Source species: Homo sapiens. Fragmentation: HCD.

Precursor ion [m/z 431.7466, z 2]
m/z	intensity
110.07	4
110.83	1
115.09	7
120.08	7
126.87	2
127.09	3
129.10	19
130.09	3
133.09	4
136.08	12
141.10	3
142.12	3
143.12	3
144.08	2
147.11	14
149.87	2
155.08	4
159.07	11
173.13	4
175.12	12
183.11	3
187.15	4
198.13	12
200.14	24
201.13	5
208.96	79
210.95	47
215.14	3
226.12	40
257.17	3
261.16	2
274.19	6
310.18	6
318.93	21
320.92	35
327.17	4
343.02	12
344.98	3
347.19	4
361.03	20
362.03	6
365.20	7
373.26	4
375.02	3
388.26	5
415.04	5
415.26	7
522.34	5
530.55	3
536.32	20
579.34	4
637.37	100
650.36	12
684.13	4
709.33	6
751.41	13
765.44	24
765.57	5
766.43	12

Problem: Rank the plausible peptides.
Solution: PQTYVVR - confident

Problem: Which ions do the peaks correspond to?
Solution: y1 (175.12), y2 (274.19), y3 (373.26), y4 (536.32), y5 (637.37), y6 (765.44), b2 (226.12), b3 (327.17), y2-NH3 (257.17), y5-H2O 2+ (310.18), a2 (198.13), Imm-Y (136.08)

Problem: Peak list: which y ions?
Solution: y1, y2, y3, y4, y5 and y6.

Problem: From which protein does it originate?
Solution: Integral membrane protein 2A (ITM2A, O43736), residues 190 to 196.

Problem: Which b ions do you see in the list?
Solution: b2 and b3.